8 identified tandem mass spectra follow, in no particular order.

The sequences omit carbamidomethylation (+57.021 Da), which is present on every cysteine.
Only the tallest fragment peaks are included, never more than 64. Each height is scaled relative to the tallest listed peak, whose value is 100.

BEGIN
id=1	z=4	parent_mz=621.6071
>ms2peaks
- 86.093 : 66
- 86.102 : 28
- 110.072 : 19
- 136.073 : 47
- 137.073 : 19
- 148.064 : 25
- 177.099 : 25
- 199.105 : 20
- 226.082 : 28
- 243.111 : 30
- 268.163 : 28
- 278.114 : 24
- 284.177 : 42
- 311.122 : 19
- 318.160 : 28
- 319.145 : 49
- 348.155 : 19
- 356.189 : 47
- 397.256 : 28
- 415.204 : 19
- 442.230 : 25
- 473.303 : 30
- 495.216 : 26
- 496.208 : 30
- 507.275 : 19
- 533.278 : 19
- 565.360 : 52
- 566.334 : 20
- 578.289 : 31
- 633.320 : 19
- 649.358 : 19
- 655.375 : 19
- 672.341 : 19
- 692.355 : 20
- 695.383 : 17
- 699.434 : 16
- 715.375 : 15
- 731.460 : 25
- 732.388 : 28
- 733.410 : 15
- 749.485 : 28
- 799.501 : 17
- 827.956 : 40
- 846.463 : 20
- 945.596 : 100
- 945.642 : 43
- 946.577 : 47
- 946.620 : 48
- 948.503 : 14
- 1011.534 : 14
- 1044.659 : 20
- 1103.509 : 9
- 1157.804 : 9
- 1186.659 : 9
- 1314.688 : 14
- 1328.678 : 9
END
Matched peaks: y2 = 284.177 | y3 = 397.256 | y5 = 565.360 | y7 = 749.485 | y9 = 945.596 | y9 2+ = 473.303 | y10 = 1044.659 | b2 = 243.111 | b3 = 356.189 | b6 = 732.388 | b2-NH3 = 226.082 | internal-NGF = 319.145 | Imm-H = 110.072 | Imm-Y = 136.073
Assignment: NQLVNYIYNGFLVPVLAPALHK
Confidence: very likely
Modified residues: none | Elemental formula: C119H183N29O29 | Intensity explained: 36% | Stretches of unproven order: N1-Q2, V4-Y6, I7-L12, P14-V15, L16-A17, P18-A19, H21-K22

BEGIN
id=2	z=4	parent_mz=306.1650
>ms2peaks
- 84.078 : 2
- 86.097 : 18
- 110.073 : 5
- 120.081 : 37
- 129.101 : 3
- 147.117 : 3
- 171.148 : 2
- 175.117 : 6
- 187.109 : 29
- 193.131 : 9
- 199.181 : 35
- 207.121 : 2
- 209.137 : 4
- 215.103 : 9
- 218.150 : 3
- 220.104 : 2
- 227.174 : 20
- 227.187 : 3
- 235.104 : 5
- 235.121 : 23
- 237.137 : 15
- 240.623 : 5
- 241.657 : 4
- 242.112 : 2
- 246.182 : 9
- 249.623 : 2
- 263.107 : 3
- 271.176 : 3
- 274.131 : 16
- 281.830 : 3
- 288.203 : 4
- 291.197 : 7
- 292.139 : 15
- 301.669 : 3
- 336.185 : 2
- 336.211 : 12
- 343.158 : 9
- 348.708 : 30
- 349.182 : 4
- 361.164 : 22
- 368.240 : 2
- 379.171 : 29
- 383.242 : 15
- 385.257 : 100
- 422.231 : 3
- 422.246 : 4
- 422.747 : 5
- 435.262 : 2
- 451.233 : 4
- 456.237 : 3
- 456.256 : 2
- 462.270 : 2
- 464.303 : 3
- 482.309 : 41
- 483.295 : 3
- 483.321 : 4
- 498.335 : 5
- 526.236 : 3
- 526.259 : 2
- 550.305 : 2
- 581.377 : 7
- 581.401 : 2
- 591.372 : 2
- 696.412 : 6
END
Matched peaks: y2 = 246.182 | y3 = 383.242 | y4 = 482.309 | y4 2+ = 241.657 | y5 = 581.377 | y5 2+ = 291.197 | y6 = 696.412 | y6 2+ = 348.708 | y7 2+ = 422.246 | y7 3+ = 281.830 | b2 = 235.121 | b3 = 292.139 | b4 = 379.171 | b5 = 526.236 | y1-H2O = 129.101 | b3-H2O = 274.131 | b4-H2O = 361.164 | a2 = 207.121 | internal-DV-CO = 187.109 | internal-DV = 215.103 | internal-VH = 237.137 | internal-PGS = 242.112 | internal-DVVH = 451.233 | Imm-H = 110.073 | Imm-F = 120.081
Assignment: HPGSFDVVHVK
Confidence: near certain
Modified residues: none | Elemental formula: C56H84N16O15 | Intensity explained: 53% | Stretches of unproven order: H1-P2, V10-K11

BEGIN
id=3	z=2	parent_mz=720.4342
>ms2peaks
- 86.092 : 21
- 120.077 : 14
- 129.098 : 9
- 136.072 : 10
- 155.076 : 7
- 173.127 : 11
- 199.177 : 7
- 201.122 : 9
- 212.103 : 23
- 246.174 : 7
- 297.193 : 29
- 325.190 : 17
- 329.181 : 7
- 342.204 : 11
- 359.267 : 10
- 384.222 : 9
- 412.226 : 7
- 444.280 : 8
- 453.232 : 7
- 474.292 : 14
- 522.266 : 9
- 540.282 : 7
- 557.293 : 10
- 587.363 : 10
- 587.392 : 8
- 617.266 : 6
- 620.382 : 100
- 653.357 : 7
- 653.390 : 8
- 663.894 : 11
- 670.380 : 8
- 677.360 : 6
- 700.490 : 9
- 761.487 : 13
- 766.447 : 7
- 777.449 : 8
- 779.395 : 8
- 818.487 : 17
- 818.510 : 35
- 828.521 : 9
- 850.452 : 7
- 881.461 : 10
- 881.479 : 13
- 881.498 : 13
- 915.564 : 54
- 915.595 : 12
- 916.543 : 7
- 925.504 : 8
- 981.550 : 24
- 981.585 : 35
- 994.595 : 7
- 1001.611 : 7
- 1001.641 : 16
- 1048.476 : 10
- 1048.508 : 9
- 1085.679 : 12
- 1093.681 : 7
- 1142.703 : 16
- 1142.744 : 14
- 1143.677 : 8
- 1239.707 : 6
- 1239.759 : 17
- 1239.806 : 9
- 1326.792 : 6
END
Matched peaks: y3 = 359.267 | y4 = 474.292 | y7 = 828.521 | y8 = 915.564 | y12 = 1239.707 | y13 2+ = 663.894 | b2 = 201.122 | b5 = 412.226 | a2 = 173.127
Assignment: ISPGGISQILDLVK
Confidence: near certain
Modified residues: none | Elemental formula: C65H114N16O20 | Intensity explained: 15% | Stretches of unproven order: P3-G5, Q8-L10, L12-K14

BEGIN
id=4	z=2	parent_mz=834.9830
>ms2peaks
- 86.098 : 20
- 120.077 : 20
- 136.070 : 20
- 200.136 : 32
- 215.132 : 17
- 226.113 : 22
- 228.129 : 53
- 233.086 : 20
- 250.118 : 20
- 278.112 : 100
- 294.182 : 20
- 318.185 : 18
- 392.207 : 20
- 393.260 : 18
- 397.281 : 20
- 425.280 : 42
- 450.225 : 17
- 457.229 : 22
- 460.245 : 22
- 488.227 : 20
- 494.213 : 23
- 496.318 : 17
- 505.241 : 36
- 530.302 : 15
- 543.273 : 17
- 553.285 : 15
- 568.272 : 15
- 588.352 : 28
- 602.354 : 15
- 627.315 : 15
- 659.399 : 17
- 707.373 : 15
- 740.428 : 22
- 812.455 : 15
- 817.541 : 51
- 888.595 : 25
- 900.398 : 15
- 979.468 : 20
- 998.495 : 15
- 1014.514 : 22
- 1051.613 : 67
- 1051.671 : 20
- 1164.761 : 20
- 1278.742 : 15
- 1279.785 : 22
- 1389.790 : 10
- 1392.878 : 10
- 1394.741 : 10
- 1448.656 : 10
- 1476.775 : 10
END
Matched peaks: y2 = 294.182 | y9 = 1051.613 | y11 = 1278.742 | b2 = 278.112 | b4 = 505.241 | a2 = 250.118 | Imm-L/I = 86.098
Assignment: YNINIYAPTLLVFK
Confidence: very likely
Modified residues: none | Elemental formula: C82H125N17O20 | Intensity explained: 24% | Stretches of unproven order: Y1-N2, Y6-V12, F13-K14

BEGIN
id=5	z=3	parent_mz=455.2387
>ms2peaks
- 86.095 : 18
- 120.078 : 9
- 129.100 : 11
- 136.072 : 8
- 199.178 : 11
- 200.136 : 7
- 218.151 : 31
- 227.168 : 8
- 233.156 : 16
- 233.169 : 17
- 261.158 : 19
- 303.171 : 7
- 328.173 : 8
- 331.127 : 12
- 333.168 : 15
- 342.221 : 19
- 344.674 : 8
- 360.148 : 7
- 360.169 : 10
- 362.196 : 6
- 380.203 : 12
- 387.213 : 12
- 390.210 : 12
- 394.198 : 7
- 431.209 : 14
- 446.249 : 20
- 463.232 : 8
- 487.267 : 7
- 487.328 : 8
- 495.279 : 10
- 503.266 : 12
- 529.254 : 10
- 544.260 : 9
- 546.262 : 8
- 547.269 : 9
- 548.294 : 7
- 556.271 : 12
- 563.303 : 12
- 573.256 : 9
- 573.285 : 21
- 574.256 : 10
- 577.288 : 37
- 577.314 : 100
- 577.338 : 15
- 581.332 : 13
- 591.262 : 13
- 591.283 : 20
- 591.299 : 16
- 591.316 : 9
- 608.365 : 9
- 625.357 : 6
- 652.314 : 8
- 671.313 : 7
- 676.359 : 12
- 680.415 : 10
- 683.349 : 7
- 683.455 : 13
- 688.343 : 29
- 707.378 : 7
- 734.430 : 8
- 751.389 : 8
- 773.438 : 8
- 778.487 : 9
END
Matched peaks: y2 = 218.151 | y5 = 577.314 | y6 = 676.359 | y7 = 773.438 | y7 2+ = 387.213 | b2 = 261.158 | b3 = 390.210 | b5 = 591.283 | b6 = 688.343 | b5-H2O = 573.256 | b5-NH3 = 574.256 | b6-NH3 = 671.313 | a2 = 233.169 | internal-PVM = 328.173 | internal-ESN = 331.127 | Imm-L/I = 86.095 | Imm-F = 120.078
Assignment: FLESNPVMIDAK
Confidence: very likely
Modified residues: none | Elemental formula: C61H98N14O19S | Intensity explained: 40% | Stretches of unproven order: F1-L2, S4-N5, M8-D10, A11-K12

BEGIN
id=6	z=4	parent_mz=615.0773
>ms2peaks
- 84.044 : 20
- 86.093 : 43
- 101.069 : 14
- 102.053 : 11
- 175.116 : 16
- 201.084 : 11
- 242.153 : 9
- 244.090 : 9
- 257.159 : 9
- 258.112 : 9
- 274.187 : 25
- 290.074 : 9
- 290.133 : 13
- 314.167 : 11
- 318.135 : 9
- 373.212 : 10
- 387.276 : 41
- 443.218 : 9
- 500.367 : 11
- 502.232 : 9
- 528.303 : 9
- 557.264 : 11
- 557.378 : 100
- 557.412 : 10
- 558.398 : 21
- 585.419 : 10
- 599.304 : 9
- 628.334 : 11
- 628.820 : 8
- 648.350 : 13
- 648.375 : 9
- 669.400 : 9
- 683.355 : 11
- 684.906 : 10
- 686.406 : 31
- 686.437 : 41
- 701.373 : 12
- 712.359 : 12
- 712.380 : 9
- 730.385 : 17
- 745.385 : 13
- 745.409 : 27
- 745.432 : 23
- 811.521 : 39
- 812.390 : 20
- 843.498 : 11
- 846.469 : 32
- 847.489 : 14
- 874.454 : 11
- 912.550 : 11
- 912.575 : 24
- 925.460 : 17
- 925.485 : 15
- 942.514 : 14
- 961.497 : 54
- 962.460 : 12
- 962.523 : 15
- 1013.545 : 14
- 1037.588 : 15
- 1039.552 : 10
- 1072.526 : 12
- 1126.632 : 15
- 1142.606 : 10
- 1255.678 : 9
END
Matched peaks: y1 = 175.116 | y2 = 274.187 | y3 = 387.276 | y5 = 557.378 | y6 = 686.406 | y18 3+ = 701.373 | b4 = 443.218 | b10 = 1126.632 | b11 2+ = 628.334 | y2-NH3 = 257.159 | y6-NH3 = 669.400 | y9-NH3 = 1072.526 | b7-NH3 = 812.390 | b8-NH3 = 925.460 | Imm-E-H2O = 84.044
Assignment: QNLSKEELIAELQDCEGLIVR
Confidence: very likely
Modified residues: only the fixed ones | Elemental formula: C104H177N29O37S | Intensity explained: 32% | Stretches of unproven order: Q1-L3, K5-A10, L12-C15, G17-L18

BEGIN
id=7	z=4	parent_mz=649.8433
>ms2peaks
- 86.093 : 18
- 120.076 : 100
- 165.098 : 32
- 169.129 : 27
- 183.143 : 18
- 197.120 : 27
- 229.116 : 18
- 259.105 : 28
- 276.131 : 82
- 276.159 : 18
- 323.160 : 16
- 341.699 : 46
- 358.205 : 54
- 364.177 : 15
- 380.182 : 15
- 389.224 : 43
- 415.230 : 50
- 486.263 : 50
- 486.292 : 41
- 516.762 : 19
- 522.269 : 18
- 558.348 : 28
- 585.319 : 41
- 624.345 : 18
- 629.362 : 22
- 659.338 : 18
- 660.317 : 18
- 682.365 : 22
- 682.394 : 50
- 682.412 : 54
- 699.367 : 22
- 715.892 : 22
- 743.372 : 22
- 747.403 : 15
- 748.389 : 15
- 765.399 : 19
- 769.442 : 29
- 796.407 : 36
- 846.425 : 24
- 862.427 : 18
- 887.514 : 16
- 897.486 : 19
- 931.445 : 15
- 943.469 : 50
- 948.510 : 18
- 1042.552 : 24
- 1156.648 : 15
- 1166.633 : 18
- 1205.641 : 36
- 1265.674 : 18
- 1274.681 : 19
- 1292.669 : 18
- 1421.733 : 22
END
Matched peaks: y3 = 358.205 | y4 = 415.230 | y7 = 682.394 | y7 2+ = 341.699 | y12 = 1265.674 | b2 = 276.131 | b3 = 389.224 | b4 = 486.263 | b2-NH3 = 259.105 | internal-PVFLDS = 659.338 | Imm-L/I = 86.093
Assignment: FQLPVFLDSHFVYSFSPVAGPNK
Confidence: very likely
Modified residues: none | Elemental formula: C126H178N28O32 | Intensity explained: 30% | Stretches of unproven order: F1-Q2, V5-F11, V12-S16, P17-A19, P21-K23

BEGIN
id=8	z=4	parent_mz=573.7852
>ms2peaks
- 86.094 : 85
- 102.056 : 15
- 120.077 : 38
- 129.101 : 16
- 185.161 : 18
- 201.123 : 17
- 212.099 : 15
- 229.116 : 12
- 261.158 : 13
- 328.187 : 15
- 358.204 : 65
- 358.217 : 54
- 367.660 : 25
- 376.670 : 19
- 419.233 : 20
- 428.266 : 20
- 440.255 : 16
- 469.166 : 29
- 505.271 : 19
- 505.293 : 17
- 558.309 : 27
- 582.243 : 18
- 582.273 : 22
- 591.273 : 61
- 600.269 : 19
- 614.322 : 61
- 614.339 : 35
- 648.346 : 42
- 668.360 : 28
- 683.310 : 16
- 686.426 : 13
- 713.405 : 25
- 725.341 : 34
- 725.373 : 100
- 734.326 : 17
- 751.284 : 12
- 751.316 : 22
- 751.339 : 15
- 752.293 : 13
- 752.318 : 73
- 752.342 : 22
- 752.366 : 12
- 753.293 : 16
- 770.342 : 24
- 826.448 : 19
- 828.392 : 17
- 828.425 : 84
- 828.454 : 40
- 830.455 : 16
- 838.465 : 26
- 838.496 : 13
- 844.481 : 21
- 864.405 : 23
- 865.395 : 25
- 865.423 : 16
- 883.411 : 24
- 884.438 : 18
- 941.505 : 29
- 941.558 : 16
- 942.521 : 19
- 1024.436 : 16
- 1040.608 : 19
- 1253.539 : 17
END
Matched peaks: y4 = 419.233 | y6 = 591.273 | y7 = 751.316 | y8 = 864.405 | y9 = 1024.436 | b4 = 428.266 | b6 = 614.322 | b7 = 713.405 | b8 = 828.425 | b9 = 941.505 | Imm-L/I = 86.094 | Imm-E = 102.056
Assignment: RISAEGVDIVLDCLCGDNTGK
Confidence: very likely
Modified residues: only the fixed ones | Elemental formula: C93H158N28O35S2 | Intensity explained: 27% | Stretches of unproven order: R1-A4, E5-G6, V10-D12, G16-D17, N18-K21

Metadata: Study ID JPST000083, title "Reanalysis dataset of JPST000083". Source organism: Homo sapiens. Deep proteome profiling of a human induced pluripotent stem cell line by single-shot LC-MS/MS on a two-meter monolithic silica C18 capillary column without prefractionation. there are no experimental groups. enzyme=trypsin. Note that the instrument was TripleTOF 5600.